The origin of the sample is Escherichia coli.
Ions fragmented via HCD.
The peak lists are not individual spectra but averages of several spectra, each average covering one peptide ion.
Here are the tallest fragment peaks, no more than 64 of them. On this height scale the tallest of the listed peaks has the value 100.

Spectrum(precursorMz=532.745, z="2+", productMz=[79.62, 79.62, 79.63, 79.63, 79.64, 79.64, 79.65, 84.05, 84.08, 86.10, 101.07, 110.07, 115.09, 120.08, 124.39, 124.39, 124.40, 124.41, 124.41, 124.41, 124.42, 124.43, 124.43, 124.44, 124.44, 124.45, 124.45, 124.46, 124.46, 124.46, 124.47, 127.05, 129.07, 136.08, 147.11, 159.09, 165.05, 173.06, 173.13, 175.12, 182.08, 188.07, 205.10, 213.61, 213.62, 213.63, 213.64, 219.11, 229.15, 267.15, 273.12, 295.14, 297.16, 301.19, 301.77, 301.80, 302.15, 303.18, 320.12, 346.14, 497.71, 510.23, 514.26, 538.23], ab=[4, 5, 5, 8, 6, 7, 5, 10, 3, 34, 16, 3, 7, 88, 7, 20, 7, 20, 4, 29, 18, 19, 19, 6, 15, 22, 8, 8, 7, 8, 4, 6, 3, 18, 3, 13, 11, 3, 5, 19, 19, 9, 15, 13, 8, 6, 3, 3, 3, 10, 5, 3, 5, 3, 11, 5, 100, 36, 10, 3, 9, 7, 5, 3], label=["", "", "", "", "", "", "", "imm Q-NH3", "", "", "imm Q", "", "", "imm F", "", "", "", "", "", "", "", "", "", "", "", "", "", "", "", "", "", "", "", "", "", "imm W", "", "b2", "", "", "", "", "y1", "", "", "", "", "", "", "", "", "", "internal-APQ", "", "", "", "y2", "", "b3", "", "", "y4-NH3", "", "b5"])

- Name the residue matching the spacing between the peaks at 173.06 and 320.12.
  For a gap of 147.06, the match is phenylalanine (F), with residue mass 147.07.

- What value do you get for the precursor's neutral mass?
  That works out to 1063.475 Da: (m/z − 1.00728) × 2.

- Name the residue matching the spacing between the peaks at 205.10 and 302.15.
  Delta = 97.05; match: proline (P) (residue mass 97.05).

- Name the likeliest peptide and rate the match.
  GDFFAPQPW
Confidence in the match: almost certain
Close rivals: nothing close

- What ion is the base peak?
  m/z 302.15 is y2: the last 2 residues (PW), charge 1+.